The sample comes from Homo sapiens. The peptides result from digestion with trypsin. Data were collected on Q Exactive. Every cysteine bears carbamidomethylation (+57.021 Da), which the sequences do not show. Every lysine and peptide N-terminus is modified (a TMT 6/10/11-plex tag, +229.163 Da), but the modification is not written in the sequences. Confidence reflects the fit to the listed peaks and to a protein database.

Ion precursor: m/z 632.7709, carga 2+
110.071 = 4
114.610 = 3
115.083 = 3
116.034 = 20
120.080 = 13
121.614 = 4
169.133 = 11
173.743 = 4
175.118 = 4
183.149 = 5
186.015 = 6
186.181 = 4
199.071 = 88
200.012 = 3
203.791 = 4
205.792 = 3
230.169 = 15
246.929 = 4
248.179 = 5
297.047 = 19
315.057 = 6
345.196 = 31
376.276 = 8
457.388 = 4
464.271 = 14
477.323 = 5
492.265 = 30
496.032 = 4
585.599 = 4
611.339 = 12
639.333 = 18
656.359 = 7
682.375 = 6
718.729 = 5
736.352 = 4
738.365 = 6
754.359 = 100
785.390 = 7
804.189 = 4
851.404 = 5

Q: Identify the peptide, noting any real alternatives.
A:
1. DFFDPVES[+79.9663], probability 99%

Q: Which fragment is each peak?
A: imm F 120.080, y1+ 186.015, cleaved tag 230.169, y2-H2O+ 297.047, y2+ 315.057, b1+ 345.196, a2+ 464.271, b2+ 492.265, a3+ 611.339, b3+ 639.333, b4-H2O+ 736.352, b4+ 754.359, b5+ 851.404

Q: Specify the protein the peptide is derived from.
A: U3 small nucleolar ribonucleoprotein protein MPP10 (MPHOSPH10, O00566), residues 268 to 275.

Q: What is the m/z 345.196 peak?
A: m/z: 345.196 | Ion: b1+ | Description: the first residue (D), charge 1+

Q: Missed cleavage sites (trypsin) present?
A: Missed cleavages: none.

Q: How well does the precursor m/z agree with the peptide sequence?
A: m/z (calc) = 632.7704; error = +0.7 ppm.